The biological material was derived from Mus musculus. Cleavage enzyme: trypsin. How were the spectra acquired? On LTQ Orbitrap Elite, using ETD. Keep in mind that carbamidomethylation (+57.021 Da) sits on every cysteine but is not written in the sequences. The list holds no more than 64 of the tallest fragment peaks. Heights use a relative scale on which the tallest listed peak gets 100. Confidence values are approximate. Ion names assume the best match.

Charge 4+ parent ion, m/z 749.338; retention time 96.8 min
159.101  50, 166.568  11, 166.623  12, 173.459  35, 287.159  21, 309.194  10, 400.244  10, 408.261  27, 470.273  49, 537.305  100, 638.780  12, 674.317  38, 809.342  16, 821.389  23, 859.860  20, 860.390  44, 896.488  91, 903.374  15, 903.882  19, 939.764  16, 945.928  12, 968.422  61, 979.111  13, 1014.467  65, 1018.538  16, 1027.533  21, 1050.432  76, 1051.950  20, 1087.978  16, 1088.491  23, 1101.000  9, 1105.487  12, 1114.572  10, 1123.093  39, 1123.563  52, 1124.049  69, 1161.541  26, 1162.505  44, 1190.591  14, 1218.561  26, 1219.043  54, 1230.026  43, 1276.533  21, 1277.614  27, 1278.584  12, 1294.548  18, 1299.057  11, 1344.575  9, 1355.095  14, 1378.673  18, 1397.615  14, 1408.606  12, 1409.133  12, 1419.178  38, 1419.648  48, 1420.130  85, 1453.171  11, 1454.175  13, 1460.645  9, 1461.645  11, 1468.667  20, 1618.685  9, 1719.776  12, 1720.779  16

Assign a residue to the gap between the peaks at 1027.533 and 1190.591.
A gap of 163.058 fits tyrosine (Y), residue mass 163.063.

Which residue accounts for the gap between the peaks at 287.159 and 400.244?
Taking the difference yields 113.085, in agreement with leucine or isoleucine (L/I), residue mass 113.084.

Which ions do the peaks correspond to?
  159.10 z1 +R
  287.16 z2 +Q
  400.24 z3 +I
  674.32 z5 +NC
  821.39 z6 +F
  968.42 z7 +M[Oxidation]
  1105.49 z8 +H
  1162.51 z9 +G
  1276.53 z10 +N
  638.78 z10++
  809.34 z13++ +DPE
  859.86 z14++ +T
  903.37 z15++ +S
  1050.43 z17++ +MY
  1230.03 z20++ +YPV
  1294.55 z21++ +E
  309.19 c2 +YK
  408.26 c3 +V
  537.31 c4 +E
  896.49 c7 +YPV
  1027.53 c8 +M
  1190.59 c9 +Y
  1277.61 c10 +S
  1378.67 c11 +T
  1719.78 c14 +DPE
  860.39 c14++
  945.93 c16++ +NG
  1014.47 c17++ +H
  1087.98 c18++ +M[Oxidation]
  1355.10 c22++
  1618.69 z13+H
  903.88 z15++ 13C
  1720.78 c14 13C

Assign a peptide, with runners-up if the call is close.
YKVEYPVMYSTDPENGHM[Oxidation]FNCIQR, confident, 99%